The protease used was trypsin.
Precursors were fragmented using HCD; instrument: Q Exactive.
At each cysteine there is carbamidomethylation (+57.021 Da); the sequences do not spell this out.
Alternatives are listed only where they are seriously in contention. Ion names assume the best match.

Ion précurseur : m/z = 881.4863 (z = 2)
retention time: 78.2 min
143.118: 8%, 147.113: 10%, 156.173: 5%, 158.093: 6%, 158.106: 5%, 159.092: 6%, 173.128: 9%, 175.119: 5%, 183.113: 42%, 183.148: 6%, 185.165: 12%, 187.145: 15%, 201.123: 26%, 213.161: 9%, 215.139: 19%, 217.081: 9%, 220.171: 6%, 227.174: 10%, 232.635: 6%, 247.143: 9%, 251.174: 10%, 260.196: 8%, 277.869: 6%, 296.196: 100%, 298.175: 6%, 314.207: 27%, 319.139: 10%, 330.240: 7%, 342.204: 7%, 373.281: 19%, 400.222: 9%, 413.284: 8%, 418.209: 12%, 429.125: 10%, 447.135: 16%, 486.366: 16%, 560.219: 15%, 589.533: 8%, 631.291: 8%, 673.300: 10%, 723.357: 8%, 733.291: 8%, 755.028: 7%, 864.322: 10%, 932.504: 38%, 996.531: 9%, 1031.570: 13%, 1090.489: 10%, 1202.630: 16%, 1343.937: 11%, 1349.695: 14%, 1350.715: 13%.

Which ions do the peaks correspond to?
y1 +K 147.113
y2 +L 260.196
y3 +L 373.281
y4 +I 486.366
y8 932.504
y9 +V 1031.570
y11 +GN 1202.630
y12 +F 1349.695
b2 +VT 201.123
b3 +L 314.207
b2-H2O 183.113
b3-H2O 296.196
a2 173.128
internal LV-CO 185.165
internal TL-CO 187.145
internal LV 213.161
internal TL 215.139
internal SE 217.081
internal IL 227.174
internal VF 247.143
internal FGN 319.139
internal DIL 342.204
internal VFGN 418.209
internal SEDD 447.135

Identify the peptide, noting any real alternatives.
VTLVFGNVSEDDILLK (confidence 99%)

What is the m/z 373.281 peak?
You are looking at y3 at m/z 373.281, which corresponds to the last 3 residues (LLK), charge 1+.

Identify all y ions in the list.
y1, y2, y3, y4, y8, y9, y11 and y12.

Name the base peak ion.
m/z 296.196 is b3-H2O: the first 3 residues (VTL), charge 1+ after loss of water.

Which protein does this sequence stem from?
NADH-cytochrome b5 reductase (MMYC01_202875, A0A175W9F5), residues 238 to 253.